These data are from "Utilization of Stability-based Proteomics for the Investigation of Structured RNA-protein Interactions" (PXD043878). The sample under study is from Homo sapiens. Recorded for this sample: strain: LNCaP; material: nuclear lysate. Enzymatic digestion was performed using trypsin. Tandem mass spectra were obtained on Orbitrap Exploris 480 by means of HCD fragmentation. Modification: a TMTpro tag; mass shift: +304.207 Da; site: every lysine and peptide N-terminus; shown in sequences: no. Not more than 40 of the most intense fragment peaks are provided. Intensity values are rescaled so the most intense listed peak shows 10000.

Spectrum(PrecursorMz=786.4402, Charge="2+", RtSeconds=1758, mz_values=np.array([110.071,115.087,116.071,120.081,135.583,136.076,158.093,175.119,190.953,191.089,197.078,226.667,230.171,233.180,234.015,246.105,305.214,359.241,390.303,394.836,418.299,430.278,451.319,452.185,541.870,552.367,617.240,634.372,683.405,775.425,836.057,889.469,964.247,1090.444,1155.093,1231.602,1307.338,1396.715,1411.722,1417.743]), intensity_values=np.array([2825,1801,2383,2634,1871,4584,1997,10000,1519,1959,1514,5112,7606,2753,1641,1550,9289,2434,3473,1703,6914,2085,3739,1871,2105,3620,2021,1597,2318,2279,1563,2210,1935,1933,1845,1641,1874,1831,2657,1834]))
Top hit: INNENMTK
Estimated confidence: confident, 99%
Bonds covered: 5 of 7 | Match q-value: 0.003 | Taxon: Homo sapiens | Observed mass: 1570.866 Da
What each peak is: 305.214 [intact tag]; 418.299 [b1]; 451.319 [y1]; 552.367 [y2]; 390.303 [a1]; 683.405 [y3]; 775.425 [b4]; 889.469 [b5]